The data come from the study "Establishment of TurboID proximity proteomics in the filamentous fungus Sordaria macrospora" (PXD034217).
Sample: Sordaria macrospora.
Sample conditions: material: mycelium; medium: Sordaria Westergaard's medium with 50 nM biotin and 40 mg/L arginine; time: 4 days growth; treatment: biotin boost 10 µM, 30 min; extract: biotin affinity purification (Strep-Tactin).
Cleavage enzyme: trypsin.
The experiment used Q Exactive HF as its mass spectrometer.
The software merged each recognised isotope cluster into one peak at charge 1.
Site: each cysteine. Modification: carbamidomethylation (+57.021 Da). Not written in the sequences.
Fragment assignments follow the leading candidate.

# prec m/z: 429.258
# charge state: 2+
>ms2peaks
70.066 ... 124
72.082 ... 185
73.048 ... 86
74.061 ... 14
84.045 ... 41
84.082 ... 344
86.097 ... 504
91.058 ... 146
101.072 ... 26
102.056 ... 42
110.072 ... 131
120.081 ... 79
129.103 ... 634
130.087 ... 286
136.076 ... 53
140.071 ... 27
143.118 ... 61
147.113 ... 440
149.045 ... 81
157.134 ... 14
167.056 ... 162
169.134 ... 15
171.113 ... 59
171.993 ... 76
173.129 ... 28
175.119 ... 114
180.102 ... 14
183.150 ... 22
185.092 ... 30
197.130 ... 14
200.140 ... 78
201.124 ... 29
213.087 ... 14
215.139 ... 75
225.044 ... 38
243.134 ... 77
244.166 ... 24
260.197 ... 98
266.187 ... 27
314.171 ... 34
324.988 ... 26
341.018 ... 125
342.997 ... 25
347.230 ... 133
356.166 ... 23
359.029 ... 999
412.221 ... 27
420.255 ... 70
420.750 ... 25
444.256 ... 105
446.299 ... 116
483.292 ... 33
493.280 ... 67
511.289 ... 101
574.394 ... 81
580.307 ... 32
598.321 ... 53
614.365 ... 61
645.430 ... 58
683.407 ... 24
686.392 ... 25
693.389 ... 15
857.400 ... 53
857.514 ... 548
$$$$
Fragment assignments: y1 +K (147.113) | y2 +L (260.197) | y3 +S (347.230) | y4 +V (446.299) | y5 +K (574.394) | y6 +A (645.430) | b2 +[Gln->pyro-Glu]-QT (213.087) | b4 +AK (412.221) | b5 +V (511.289) | b6 +S (598.321) | y1-H2O (129.103) | y1-NH3 (130.087) | y4-NH3++ (215.139) | b5-H2O (493.280) | b6-H2O (580.307) | b7-H2O (693.389) | a1 (84.045) | a2 (185.092) | a5 (483.292) | precursor-H2O++ (420.255) | precursor-NH3++ (420.750) | precursor (857.514) | V immonium (72.082) | T immonium (74.061) | K-NH3 immonium (84.082) | L/I immonium (86.097) | Q immonium (101.072)
Rank 1: [Gln->pyro-Glu]-QTAKVSLK
Estimated confidence: high
Calculated monoisotopic mass: 856.5018 Da | Share of listed intensity explained: 56% | Bonds covered: 6 of 7 | Protein: Biotin carboxylase (SMACR_09567, A0A8S8ZG96) | Residues: 1011-1018 | Taxon: Sordaria macrospora | Residues the ladder does not order: Q1-T2